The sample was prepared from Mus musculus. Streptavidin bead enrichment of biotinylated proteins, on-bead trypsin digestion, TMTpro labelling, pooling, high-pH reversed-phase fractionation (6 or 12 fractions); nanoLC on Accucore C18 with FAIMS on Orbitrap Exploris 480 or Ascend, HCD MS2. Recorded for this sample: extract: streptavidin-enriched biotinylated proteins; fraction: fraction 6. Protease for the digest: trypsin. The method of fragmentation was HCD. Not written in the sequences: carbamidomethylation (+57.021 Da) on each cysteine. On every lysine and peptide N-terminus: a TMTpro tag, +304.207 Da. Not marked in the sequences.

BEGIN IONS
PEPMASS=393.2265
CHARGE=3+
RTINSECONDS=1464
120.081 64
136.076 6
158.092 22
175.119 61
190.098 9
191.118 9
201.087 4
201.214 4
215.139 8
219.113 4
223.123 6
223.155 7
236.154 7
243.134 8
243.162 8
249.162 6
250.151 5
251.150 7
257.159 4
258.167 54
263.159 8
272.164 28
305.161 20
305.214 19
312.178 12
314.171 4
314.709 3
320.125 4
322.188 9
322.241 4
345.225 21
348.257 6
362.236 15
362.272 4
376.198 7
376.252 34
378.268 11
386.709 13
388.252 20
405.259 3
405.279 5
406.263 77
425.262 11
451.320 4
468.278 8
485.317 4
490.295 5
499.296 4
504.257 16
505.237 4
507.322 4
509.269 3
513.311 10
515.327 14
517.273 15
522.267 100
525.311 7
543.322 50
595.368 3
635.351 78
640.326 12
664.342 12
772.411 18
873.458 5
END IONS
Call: THLEAFR (prob. 0.98)
Mods: only the fixed ones
Elemental formula: C47[13C]7H85N13[15N]2O14
Calculated monoisotopic mass: 1176.6576 Da
Precursor error: +0.1 ppm
Intensity explained: 67%
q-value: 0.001
Source protein: Ubiquitin carboxyl-terminal hydrolase 34 (Usp34, Q6ZQ93)
Taxon: Mus musculus
Precursor neutral mass: 1176.658 Da
Stretches of unproven order: E4-A5
Labelled peaks: 120.08 -> immonium F, 158.09 -> y1-NH3, 175.12 -> y1, 191.12 -> int(AF-CO), 201.09 -> int(EA), 215.14 -> int(LE-CO), 219.11 -> int(AF), 223.16 -> int(HL-CO), 243.13 -> int(LE), 251.15 -> int(HL), 263.16 -> b2-H2O 2+, 272.16 -> b2 2+, 305.16 -> y2-NH3, 305.21 -> whole tag, 314.17 -> int(LEA), 322.19 -> y2, 376.20 -> y3-NH3, 378.27 -> a1, 386.71 -> y6 2+, 406.26 -> b1, 504.26 -> y4-H2O, 505.24 -> y4-NH3, 515.33 -> a2, 522.27 -> y4, 525.31 -> b2-H2O, 543.32 -> b2, 635.35 -> y5, 772.41 -> y6